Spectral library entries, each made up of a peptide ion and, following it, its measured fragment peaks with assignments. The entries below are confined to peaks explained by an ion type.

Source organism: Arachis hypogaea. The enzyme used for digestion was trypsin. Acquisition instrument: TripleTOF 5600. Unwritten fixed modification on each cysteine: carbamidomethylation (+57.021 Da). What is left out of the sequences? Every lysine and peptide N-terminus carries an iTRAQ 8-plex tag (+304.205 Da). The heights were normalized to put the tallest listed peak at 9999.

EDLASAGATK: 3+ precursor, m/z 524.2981
451.322 9999 <y_1>
434.254 7903 <b_1>
552.362 7473 <y_2>
549.283 5850 <b_2>
662.375 5030 <b_3>
531.282 5008 <b_2-H2O>
820.437 4134 <b_5>
873.463 3924 <b_6-H2O>
376.231 3756 <y_5++>
680.424 3737 <y_4>
305.211 3327 <intact tag>
623.408 3284 <y_3>
663.409 3125 <y_4-NH3>
733.398 2942 <b_4>
Reliability: secure